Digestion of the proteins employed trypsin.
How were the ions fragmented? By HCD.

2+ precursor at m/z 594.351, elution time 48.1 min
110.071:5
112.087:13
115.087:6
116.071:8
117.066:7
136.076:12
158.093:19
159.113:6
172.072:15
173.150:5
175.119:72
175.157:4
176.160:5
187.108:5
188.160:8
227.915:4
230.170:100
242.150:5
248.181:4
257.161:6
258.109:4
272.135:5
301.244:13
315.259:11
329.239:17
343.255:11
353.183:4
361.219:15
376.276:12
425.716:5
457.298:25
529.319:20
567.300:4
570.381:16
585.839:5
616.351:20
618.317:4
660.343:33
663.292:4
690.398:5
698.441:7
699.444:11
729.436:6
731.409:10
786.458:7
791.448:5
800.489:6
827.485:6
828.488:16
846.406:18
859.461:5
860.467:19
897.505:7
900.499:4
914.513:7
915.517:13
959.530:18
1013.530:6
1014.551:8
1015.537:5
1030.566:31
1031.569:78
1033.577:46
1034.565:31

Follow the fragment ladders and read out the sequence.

The neutral mass of the precursor (m/z 594.351, 2+) is 1186.687 Da.

y series, read from the C-terminus, starting from water plus a proton (19.018):
y1 175.119: +156.101 = R
y3 361.219: +186.100 = a gap, perhaps S + V
y5 618.317: +257.098 = a gap, perhaps A + W, or C(+57.02) + P, or E + Q
y6 731.409: +113.092 = L/I
y7 859.461: +128.052 = Q
Last y ion to MH+: 328.23 = V with the terminal +229.16

Starting from a proton (1.007), the b series reads from the N-terminus:
b1 329.239: +328.232 = V with the terminal +229.16
b2 457.298: +128.059 = Q
b3 570.381: +113.083 = L/I
b4 698.441: +128.060 = Q
b5 827.485: +129.044 = E
b6 914.513: +87.028 = S
What is left from the last b ion to MH+ less water: 255.17 = a gap, perhaps R + V

Joining the ladders at b 914.513 and y 175.119: 99.07 = V

(+229.16)-VQIQESVR matches; calculated mass 1186.687 Da. The masses do not tell L from I, so that choice is not read from the ladders.

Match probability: 99%
Fragment annotation: immonium R-NH3 = 112.087, y1-NH3+ = 158.093, y1+ = 175.119, whole tag = 230.170, y2-NH3+ = 257.161, a1+ = 301.244, b1+ = 329.239, y3+ = 361.219, b2+ = 457.298, b3+ = 570.381, parent-NH3++ = 585.839, y5+ = 618.317, b4+ = 698.441, y6+ = 731.409, b5+ = 827.485, y7+ = 859.461, b6+ = 914.513